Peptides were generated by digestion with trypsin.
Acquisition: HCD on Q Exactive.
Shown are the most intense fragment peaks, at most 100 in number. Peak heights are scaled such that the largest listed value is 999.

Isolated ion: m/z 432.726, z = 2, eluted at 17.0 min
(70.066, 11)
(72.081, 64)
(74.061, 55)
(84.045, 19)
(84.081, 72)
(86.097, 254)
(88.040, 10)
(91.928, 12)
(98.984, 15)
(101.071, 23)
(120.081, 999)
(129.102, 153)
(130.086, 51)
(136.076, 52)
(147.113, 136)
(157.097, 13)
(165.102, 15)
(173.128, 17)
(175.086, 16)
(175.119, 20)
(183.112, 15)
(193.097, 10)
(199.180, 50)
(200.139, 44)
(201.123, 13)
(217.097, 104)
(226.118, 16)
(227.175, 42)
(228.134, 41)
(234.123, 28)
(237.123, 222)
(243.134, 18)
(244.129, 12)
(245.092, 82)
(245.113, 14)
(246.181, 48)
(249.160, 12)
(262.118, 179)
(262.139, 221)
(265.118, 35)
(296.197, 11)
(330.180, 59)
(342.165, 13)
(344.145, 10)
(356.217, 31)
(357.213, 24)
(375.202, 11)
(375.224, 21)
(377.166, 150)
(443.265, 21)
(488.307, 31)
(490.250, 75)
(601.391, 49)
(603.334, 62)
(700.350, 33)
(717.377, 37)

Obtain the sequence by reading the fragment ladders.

The uncharged mass of the precursor at m/z 432.726 (2+) is 863.437 Da.

In the y series, reading runs from the C-terminus and begins at water plus a proton (19.018):
y1 147.113: +128.095 = K
y2 262.139: +115.026 = D
y3 377.166: +115.027 = D
y4 490.250: +113.084 = L/I
y5 603.334: +113.084 = L/I
y6 717.377: +114.043 = N
Intact peptide (MH+) less the final y ion: 147.07 = F

Starting from a proton (1.007), the b series reads from the N-terminus:
b2 262.118: +261.111 = a gap that may be F + N (this step gives no order)
b3 375.202: +113.084 = L/I

The peptide matched here is FNIIDDK; its mass is calculated as 863.439 Da. The ladders do not distinguish L from I.

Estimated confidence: high, 99%
Fragment assignments: 147.113 (y1), 262.139 (y2), 377.166 (y3), 490.250 (y4), 603.334 (y5), 717.377 (y6), 262.118 (b2), 375.202 (b3), 129.102 (y1-H2O), 130.086 (y1-NH3), 244.129 (y2-H2O), 245.113 (y2-NH3), 700.350 (y6-NH3), 245.092 (b2-NH3), 234.123 (a2), 199.180 (internal II-CO), 200.139 (internal NI-CO), 227.175 (internal II), 228.134 (internal NI), 344.145 (internal IDD), 84.081 (imm(K-NH3)), 86.097 (imm(L/I)), 88.040 (imm(D)), 120.081 (imm(F))